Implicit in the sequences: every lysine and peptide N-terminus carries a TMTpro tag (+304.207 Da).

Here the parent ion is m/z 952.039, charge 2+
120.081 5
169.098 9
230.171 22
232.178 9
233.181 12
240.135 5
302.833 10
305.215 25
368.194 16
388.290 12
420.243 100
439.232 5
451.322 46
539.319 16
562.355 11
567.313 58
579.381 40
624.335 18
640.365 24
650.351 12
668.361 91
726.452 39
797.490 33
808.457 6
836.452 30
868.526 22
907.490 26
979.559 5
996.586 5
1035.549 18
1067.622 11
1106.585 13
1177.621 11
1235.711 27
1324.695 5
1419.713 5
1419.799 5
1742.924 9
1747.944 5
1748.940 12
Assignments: 451.322 = y1; 579.381 = y2; 726.452 = y3; 797.490 = y4; 868.526 = y5; 996.586 = y6; 1067.622 = y7; 1235.711 = y9; 420.243 = b1; 567.313 = b2; 668.361 = b3; 836.452 = b5; 907.490 = b6; 1035.549 = b7; 1106.585 = b8; 1177.621 = b9; 1324.695 = b10; 562.355 = y2-17; 979.559 = y6-17; 650.351 = b3-18; 539.319 = a2; 640.365 = a3; 808.457 = a5; 169.098 = internal PA; 240.135 = internal PAA; 368.194 = internal PAAQ; 439.232 = internal PAAQA; 120.081 = F immonium; 305.215 = cleaved tag
Sequence: DFTPAAQAAFQK - 0.99
Mods: only the fixed ones
Molecular formula: C75[13C]14H137N17[15N]4O24
Intensity explained: 86%
Measured neutral mass: 1902.063 Da

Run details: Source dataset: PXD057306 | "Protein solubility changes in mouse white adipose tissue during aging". The biological material was derived from Mus musculus. The study examines how protein solubility (the insoluble proteome) changes in mouse white adipose tissue with aging. Soluble and insoluble tissue fractions were labeled with 18-plex TMT, pooled into one mix, and analyzed as a series of basic pH reverse phase fractions. Sample conditions: run type: fraction series; material: white adipose tissue; fraction: basic pH reverse phase fraction 34. Proteins were digested with trypsin. The instrument in this experiment was Q Exactive HF; ions were fragmented by HCD.